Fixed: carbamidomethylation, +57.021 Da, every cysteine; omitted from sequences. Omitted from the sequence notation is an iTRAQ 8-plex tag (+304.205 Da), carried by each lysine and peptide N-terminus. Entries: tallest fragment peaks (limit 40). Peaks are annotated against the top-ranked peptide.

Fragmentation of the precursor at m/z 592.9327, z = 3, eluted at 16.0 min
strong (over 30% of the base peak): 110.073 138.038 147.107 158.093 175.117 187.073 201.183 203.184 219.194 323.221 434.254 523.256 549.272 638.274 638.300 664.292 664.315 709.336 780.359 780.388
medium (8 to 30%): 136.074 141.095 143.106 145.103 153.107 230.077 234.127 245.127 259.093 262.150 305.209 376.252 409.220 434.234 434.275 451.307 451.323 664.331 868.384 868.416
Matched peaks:
158.093  y1-NH3
175.117  y1
245.127  y2-NH3
262.150  y2
305.209  cleaved tag
409.220  y3
434.254  b1
523.256  y4
549.272  b2
638.300  y5
664.315  b3
709.336  y6
780.359  y7
868.384  b5
Sequence: EN[Deamidated]DFGEAADNFSR 0.99
Modified residues: deamidation on N2 | Chemical formula: C68[13C]7H109N20[15N]O29 | Theoretical neutral mass: 1775.7905 Da | Precursor mass error: -8.0 ppm | Matched intensity: 41% | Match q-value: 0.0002

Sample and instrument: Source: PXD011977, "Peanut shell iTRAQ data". Species sampled: Arachis hypogaea. Recorded for this sample: run type: fraction series; material: shell; extract: high-pH reversed-phase peptide fraction; itraq channels: mixed treatment conditions. Proteins were subjected to digestion with trypsin. Data acquired on TripleTOF 5600.